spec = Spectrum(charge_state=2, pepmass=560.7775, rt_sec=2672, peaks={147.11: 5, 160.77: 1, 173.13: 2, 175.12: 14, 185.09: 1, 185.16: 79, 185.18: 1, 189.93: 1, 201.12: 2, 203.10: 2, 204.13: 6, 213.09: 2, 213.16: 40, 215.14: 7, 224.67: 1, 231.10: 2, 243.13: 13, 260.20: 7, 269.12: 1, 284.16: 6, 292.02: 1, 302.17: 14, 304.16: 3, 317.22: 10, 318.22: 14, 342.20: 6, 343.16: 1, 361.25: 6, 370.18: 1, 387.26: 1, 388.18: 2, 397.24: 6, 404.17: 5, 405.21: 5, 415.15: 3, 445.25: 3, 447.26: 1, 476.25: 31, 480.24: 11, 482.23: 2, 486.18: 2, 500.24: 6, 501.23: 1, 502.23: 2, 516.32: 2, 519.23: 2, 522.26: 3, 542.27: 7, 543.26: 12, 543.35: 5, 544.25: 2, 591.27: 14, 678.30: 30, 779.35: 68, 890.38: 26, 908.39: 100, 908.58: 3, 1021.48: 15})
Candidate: VLETSDATER
Chance of being right: 99%
Next best: none close
Error: -0.3 ppm
Matched intensity: 74%
Cleavages seen: 9 of 9
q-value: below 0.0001
Source protein: Lon protease 2 (lon2, Q6MGP8)
Protein's organism: Bdellovibrio bacteriovorus
Observed mass: 1119.540 Da
Residues the ladder does not order: none
Peaks accounted for:
- y8, 908.39
- a2, 185.16
- y7, 779.35
- b2, 213.16
- y4, 476.25
- y6, 678.30
- y8-H2O, 890.38
- y9, 1021.48
- y1, 175.12
- y5, 591.27
- internal LE, 243.13
- internal LE-CO, 215.14
- b3, 342.20
- y3, 405.21
- y2, 304.16
- internal ET, 231.10
- y3-NH3, 388.18
- internal ET-H2O, 213.09
- internal ET-CO, 203.10

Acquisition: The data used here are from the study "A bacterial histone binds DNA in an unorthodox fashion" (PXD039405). Experimental condition: organism: Bdellovibrio bacteriovorus; material: cells; extract: whole cell extract; method: Q Exactive, HCD, 120 min gradient. Proteins were subjected to digestion with trypsin. Fragmentation method: HCD.